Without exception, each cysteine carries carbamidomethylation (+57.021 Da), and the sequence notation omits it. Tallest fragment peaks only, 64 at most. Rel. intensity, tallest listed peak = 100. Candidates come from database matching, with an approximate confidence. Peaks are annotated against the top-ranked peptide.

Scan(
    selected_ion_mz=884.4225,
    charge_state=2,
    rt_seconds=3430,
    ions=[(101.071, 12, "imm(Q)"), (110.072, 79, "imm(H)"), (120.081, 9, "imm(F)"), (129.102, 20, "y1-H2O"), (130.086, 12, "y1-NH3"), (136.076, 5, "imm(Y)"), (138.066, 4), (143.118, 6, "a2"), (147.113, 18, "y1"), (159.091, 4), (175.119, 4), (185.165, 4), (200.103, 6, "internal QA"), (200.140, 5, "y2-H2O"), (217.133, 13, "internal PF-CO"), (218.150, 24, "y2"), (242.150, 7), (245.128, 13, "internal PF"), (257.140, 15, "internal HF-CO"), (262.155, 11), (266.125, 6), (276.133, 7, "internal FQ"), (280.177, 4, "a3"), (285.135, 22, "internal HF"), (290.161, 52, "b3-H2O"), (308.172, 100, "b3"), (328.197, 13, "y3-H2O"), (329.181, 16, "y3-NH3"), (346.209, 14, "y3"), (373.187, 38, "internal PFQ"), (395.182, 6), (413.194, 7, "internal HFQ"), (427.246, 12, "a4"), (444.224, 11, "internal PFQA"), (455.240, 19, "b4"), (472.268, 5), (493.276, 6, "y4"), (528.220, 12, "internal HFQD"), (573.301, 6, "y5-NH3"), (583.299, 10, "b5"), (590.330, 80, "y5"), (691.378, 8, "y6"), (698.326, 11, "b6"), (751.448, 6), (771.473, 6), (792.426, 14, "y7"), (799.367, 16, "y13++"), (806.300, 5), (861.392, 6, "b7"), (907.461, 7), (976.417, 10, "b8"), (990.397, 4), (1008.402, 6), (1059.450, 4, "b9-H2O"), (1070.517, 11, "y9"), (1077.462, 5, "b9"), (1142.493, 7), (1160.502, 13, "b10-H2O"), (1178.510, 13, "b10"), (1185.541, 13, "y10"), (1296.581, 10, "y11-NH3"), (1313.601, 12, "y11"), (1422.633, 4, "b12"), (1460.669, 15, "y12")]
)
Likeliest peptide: GIHFQDYDTTPFQAK (99%)
Mods: none
Chemical formula: C81H114N20O25
Calculated monoisotopic mass: 1766.8264 Da
Share of listed intensity explained: 90%
Cleavages seen: 13 of 14
Species: Homo sapiens
Neutral mass: 1766.830 Da
Order taken from the database: G1-I2

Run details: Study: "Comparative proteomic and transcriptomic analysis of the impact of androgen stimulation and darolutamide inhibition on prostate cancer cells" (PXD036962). Biological source: Homo sapiens. Enzymatic digestion was performed using trypsin. Mass spectrometer Q Exactive Plus, fragmentation HCD.